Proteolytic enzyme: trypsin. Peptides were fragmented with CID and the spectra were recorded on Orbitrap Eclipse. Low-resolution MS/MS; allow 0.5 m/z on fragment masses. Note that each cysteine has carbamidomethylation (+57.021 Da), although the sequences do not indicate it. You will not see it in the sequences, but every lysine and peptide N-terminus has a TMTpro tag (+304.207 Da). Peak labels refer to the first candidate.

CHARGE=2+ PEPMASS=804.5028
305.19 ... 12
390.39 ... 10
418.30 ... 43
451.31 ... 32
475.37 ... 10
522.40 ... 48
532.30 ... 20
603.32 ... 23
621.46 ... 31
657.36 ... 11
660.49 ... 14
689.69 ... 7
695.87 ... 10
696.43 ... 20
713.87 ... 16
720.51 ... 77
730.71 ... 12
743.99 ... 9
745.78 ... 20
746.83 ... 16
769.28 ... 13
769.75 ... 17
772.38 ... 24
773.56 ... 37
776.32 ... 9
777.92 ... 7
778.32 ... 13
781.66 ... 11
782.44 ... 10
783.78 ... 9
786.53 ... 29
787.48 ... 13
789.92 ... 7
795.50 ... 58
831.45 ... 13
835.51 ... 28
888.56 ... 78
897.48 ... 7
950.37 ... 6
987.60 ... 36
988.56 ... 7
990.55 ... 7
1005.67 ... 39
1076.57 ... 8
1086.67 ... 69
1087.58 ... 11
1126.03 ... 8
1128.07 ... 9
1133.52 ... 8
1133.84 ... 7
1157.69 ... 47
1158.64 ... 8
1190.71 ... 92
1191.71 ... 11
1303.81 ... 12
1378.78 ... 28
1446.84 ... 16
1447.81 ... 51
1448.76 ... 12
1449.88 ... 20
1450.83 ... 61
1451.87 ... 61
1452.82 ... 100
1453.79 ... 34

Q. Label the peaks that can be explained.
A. y1 +K 451.31 | y2 +A 522.40 | y3 +V 621.46 | y4 +V 720.51 | y5 +D 835.51 | y7 +GL 1005.67 | y8 +A 1076.57 | y9 +G 1133.84 | y10 +G 1190.71 | b1 +I 418.30 | b2 +G 475.37 | b3 +G 532.30 | b4 +A 603.32 | b5 +G 660.49 | b6 +L 773.56 | b7 +D 888.56 | b8 +V 987.60 | b9 +V 1086.67 | b10 +A 1157.69 | a1 390.39 | prec-H2O++ 795.50 | b9 13C 1087.58 | b10 13C 1158.64 | y10 13C 1191.71

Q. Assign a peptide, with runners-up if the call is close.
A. IGGAGLDVVAK
Reliability: 99%
Other possibilities: nothing close

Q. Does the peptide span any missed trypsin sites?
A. No missed cleavages.

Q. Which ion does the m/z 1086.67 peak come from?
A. Peak at m/z 1086.67, assigned b9: the first 9 residues (IGGAGLDVV), charge 1+.

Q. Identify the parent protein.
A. Glutamate synthase [NADPH] large chain (KY5_2001c, A0A291Q5M9), residues 768 to 778.

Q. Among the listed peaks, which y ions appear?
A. y1, y2, y3, y4, y5, y7, y8, y9 and y10.